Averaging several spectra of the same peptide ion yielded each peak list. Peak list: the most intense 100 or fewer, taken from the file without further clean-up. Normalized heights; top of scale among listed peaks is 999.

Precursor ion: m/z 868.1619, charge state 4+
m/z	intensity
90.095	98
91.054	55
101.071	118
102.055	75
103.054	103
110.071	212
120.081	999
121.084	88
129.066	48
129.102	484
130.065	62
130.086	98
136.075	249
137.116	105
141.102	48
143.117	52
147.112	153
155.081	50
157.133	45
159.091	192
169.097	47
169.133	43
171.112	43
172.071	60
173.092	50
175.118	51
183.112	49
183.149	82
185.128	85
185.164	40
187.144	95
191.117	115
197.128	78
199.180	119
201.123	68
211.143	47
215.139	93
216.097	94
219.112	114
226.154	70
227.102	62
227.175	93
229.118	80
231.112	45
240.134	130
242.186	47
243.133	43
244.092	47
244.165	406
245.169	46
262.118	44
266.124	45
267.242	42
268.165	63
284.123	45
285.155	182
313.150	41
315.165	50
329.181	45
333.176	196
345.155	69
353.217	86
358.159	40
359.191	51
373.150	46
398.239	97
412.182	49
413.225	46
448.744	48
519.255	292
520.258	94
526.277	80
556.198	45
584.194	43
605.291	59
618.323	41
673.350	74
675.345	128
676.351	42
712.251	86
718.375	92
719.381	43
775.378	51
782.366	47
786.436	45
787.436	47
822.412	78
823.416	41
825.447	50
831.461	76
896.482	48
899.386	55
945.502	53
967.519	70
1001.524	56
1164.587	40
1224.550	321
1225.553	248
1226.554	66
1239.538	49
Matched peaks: 147.112 = y1, 333.176 = y3, 519.255 = y4, 618.323 = y5, 675.345 = y6, 822.412 = y7, 1239.538 = y10, 219.112 = b2, 605.291 = b5, 718.375 = b6, 831.461 = b7, 945.502 = b8, 129.102 = y1-H2O, 130.086 = y1-NH3, 315.165 = y3-H2O, 191.117 = a2, 329.181 = AEK internal, 373.150 = WGE internal, 101.071 = imm Q, 102.055 = imm E, 110.071 = imm H, 120.081 = imm F, 159.091 = imm W, 121.084 = imm F 13C, 520.258 = y4 13C, 676.351 = y6 13C, 719.381 = b6 13C, 823.416 = y7 13C
Best candidate: FAEKELLNFTLLSDEDHQ[+0.9840]VC[+57.0215]EQFGVWGEK
Assignment confidence: 0.75
Not ruled out: FAEKELLN[+0.9840]FTLLSDEDHQVC[+57.0215]EQFGVWGEK, probability 0.10
From protein: Peroxiredoxin Bcp (bcp, P0AE52)
Location: 81-109

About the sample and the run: The sample was taken from Escherichia coli. Ion dissociation was performed by HCD.